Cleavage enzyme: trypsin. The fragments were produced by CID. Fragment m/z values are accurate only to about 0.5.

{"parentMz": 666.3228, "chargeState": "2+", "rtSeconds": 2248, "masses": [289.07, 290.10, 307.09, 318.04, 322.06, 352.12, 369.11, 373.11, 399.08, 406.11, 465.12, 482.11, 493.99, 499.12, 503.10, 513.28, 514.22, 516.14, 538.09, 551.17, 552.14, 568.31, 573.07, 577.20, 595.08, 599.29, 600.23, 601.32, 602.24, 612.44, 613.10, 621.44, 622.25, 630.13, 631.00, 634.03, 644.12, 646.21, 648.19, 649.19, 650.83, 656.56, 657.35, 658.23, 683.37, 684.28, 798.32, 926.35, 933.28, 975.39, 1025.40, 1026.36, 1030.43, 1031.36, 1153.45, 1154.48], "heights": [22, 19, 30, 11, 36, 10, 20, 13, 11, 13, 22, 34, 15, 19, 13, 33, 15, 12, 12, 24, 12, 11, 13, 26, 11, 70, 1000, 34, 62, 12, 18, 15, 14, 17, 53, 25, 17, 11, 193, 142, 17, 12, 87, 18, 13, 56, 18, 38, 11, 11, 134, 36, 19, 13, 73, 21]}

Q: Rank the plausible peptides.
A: {"RIEDGINQVQC[+57.0215]": "99%"}

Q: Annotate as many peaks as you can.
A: 307.09 [y2] | 648.19 [y5] | 684.28 [b6] | 926.35 [b8] | 1025.40 [b9] | 513.28 [b9++] | 1153.45 [b10] | 577.20 [b10++] | 289.07 [y2-H2O] | 657.35 [precursor-H2O++] | 1026.36 [b9 M+1] | 1154.48 [b10 M+1]

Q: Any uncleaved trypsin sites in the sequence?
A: 1 missed: after R1.